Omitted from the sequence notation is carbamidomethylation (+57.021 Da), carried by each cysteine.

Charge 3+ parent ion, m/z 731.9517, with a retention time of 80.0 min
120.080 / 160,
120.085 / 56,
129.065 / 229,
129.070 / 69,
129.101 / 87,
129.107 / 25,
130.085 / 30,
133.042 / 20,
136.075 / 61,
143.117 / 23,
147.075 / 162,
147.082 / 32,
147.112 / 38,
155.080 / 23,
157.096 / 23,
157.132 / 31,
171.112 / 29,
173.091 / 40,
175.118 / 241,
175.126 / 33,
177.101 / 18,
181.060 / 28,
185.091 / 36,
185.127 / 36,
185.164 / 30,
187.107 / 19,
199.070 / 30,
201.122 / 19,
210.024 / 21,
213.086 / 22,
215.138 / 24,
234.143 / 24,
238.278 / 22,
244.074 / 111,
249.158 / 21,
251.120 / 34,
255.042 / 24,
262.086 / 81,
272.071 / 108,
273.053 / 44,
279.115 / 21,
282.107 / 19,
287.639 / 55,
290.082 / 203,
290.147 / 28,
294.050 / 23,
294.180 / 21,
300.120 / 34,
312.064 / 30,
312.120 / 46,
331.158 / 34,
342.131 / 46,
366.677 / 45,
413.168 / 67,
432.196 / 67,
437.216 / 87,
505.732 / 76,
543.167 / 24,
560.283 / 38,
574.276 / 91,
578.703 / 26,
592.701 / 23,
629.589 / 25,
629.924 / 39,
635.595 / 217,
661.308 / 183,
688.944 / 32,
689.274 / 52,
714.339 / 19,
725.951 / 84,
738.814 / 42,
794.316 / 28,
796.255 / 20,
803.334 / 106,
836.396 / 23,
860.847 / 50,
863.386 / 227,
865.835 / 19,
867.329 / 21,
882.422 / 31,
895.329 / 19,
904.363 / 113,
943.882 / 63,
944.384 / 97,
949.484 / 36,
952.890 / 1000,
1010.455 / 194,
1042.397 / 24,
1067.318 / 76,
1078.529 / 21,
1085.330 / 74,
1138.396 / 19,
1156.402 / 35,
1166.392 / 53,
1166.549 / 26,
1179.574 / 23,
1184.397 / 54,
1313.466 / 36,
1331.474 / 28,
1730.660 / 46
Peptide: ECPSDECGAGVFMASHFDR plus a sodium ion in place of a proton (+21.982 Da), site not determined
Conf.: very likely, 90%
Taxon: Homo sapiens
Interpreted peaks:
  175.118 y1
  290.147 y2
  437.216 y3
  574.276 y4
  287.639 y4++
  661.308 y5
  331.158 y5++
  366.677 y6++
  863.386 y7
  432.196 y7++
  1010.455 y8
  505.732 y8++
  1166.549 y10
  803.334 y14++
  860.847 y15++
  904.363 y16++
  952.890 y17++
  635.595 y17+++
  688.944 y18+++
  290.082 b2
  1085.330 b10
  1184.397 b11
  1331.474 b12
  714.339 y6-H2O
  943.882 y17-H2O++
  944.384 y17-NH3++
  272.071 b2-H2O
  1067.318 b10-H2O
  1166.392 b11-H2O
  1313.466 b12-H2O
  262.086 a2
  1156.402 a11
  725.951 parent-H2O+++
  129.065 int GA
  129.101 int GV-CO
  157.096 int GV
  185.091 int PS
  251.120 int FM-CO
  279.115 int FM
  282.107 int PSD-H2O
  294.050 int E[Cation:Na]C-H2O
  300.120 int PSD
  312.064 int E[Cation:Na]C
  120.080 Imm-F
  133.042 Imm-C(cam)
  689.274 y18+++ 13C

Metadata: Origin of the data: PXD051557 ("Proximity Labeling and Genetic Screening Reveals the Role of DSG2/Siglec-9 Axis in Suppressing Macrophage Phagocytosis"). The sample under study is from Homo sapiens. Peptides were generated by digestion with trypsin. Peptides were fragmented with HCD and the spectra were recorded on Q Exactive.